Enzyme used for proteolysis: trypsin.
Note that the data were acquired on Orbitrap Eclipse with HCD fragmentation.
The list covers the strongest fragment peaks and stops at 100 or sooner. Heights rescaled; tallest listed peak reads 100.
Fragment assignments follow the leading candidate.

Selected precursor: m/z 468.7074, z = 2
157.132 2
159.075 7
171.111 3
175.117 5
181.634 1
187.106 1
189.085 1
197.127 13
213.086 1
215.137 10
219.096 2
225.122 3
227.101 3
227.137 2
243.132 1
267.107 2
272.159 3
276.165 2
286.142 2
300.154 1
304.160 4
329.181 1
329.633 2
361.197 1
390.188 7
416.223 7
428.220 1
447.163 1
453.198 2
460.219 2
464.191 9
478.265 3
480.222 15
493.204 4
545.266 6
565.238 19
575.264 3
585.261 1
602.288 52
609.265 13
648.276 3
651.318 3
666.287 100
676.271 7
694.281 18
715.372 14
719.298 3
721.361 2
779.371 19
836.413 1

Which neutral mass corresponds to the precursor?
Evaluating 2 × (m/z − 1.00728) gives 935.400 Da.

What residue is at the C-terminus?
Arginine [R].

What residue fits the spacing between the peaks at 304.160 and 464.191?
The residue mass of cysteine (C) with carbamidomethylation is 160.031, which matches the gap of 160.031.

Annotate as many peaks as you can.
mz,ion
175.117,y(1)
304.160,y(2)
464.191,y(3)
565.238,y(4)
694.281,y(5)
243.132,b(2)
447.163,y(3)-NH3
676.271,y(5)-H2O
225.122,b(2)-H2O
215.137,a(2)

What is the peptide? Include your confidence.
ELETC[Carbamidomethyl]ER (prob. 99%)
Likely co-fragmented peptide: SAIGEGM[Oxidation]TR, charge 2, m/z 469.22; its peaks: b(2) 159.075, b(3) 272.159, y(2) 276.165, b(4) 329.181, y(4) 480.222, y(5) 609.265, y(6) 666.287, y(7) 779.371